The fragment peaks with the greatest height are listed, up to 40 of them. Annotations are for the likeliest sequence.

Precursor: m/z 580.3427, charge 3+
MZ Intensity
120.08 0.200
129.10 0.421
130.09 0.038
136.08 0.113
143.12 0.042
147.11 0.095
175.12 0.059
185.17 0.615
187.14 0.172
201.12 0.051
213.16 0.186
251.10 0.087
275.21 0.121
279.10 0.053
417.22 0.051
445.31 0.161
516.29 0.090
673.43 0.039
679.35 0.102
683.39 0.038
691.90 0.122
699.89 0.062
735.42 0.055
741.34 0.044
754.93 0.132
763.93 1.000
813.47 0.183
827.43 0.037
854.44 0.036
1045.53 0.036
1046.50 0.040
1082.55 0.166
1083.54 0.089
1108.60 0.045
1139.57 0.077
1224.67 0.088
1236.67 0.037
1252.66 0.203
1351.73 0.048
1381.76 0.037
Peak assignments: 147.11 -> y_1, 275.21 -> y_2, 445.31 -> y_4, 673.43 -> y_6, 691.90 -> y_12²⁺, 735.42 -> y_13²⁺, 763.93 -> y_14²⁺, 813.47 -> y_15²⁺, 213.16 -> b_2, 1351.73 -> b_13, 129.10 -> y_1-H2O, 130.09 -> y_1-NH3, 683.39 -> y_12-NH3²⁺, 754.93 -> y_14-H2O²⁺, 185.17 -> a_2
First choice: LVGSPLDRDIIDGLKK (confidence 99%)
Monoisotopic mass: 1737.9989 Da
Explained intensity: 62%
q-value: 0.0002
From protein: Glycerol-3-phosphate dehydrogenase (ANACAC_02734, B0MGL6)
Organism: Anaerostipes caccae
Observed mass: 1738.006 Da
Order not fixed by the main ion series: P5-I10, I11-D12

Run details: Species listed for the study: Anaerostipes caccae and Pseudoramibacter alactolyticus. Experimental condition: material: cells; time: mid-exponential phase. The protease used was trypsin. Acquisition details: instrument Q Exactive, fragmentation HCD.